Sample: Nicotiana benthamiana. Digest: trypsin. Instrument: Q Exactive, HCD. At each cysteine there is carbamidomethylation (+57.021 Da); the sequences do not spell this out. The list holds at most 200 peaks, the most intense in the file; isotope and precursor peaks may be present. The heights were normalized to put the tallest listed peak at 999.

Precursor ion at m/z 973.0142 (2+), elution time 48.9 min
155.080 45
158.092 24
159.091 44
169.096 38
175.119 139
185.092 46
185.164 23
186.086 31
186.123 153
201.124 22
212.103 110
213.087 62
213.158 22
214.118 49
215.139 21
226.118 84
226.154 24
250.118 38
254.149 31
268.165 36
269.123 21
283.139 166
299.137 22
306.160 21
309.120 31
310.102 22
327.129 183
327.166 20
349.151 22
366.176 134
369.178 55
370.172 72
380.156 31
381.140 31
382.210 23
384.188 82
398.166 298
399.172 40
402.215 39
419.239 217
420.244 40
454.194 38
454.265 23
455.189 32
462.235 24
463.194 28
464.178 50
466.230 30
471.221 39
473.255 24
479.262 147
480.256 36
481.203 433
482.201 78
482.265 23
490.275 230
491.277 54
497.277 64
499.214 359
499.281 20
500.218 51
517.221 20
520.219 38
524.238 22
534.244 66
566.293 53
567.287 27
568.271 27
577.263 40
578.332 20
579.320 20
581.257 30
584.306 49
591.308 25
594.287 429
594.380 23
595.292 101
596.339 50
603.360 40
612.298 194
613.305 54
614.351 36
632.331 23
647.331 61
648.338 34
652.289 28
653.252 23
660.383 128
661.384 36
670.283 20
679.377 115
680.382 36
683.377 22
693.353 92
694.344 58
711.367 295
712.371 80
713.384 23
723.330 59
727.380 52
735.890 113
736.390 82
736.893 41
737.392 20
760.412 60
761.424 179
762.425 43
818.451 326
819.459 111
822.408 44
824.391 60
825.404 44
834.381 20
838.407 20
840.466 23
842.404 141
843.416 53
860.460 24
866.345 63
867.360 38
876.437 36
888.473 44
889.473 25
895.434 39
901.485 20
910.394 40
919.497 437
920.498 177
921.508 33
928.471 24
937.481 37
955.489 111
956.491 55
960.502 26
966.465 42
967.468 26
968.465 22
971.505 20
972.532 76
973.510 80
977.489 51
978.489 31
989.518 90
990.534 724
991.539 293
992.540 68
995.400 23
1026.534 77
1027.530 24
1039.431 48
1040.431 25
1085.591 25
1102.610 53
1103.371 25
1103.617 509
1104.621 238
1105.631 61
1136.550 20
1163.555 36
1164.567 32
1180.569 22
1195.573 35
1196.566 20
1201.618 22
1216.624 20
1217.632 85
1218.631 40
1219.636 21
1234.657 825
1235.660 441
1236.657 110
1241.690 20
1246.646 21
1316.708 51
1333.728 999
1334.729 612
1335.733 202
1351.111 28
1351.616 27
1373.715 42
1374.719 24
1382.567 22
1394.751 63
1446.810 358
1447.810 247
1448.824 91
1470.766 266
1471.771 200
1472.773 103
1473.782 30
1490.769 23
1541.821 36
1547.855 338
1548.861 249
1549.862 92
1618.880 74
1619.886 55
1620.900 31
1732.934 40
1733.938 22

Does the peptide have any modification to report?
Negative.

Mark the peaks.
y1 at 175.119; y3 at 419.239; y4 at 490.275; y5 at 603.360; y6 at 660.383; y7 at 761.424; y8 at 818.451; y9 at 919.497; y10 at 990.534; y11 at 1103.617; y12 at 1234.657; y13 at 1333.728; y14 at 1446.810; y15 at 1547.855; y17 at 1732.934; b2 at 213.087; b3 at 327.129; b4 at 398.166; b5 at 499.214; b6 at 612.298; b7 at 711.367; b8 at 842.404; b9 at 955.489; b10 at 1026.534; y1-NH3 at 158.092; y3-NH3 at 402.215; y9-H2O at 901.485; y12-NH3 at 1217.632; y13-NH3 at 1316.708; b3-H2O at 309.120; b3-NH3 at 310.102; b4-H2O at 380.156; b4-NH3 at 381.140; b5-H2O at 481.203; b6-H2O at 594.287; b7-H2O at 693.353; b7-NH3 at 694.344; b8-H2O at 824.391; b9-H2O at 937.481; a2 at 185.092; a3 at 299.137; a4 at 370.172; a5 at 471.221; a6 at 584.306; int AP at 169.096; int IV-CO at 185.164; int NA at 186.086; int PN at 212.103; int IV at 213.158; int TI at 215.139; int PNA at 283.139; int PNAT at 384.188; int PNATIV at 596.339; b4+i at 399.172; y3+i at 420.244; y4+i at 491.277; b5+i at 500.218; b6-H2O+i at 595.292; b6+i at 613.305; y6+i at 661.384; b7+i at 712.371; y7+i at 762.425; y8+i at 819.459; y9+i at 920.498; y9+2i at 921.508; b9+i at 956.491; y10+i at 991.539; y10+2i at 992.540; b10+i at 1027.530; y11+i at 1104.621; y11+2i at 1105.631; y12-NH3+i at 1218.631; y12-NH3+2i at 1219.636; y12+i at 1235.660; y12+2i at 1236.657; y13+i at 1334.729; y13+2i at 1335.733; y14+i at 1447.810; y14+2i at 1448.824; y15+i at 1548.861; y15+2i at 1549.862; y17+i at 1733.938

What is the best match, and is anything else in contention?
DPNATIVMLATGTGIAPFR
Confidence: very strong, 99%
Alternative assignments: none

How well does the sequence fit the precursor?
Error in ppm: 0.0 (calculated m/z 973.0142).

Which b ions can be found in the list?
b2, b3, b4, b5, b6, b7, b8, b9 and b10.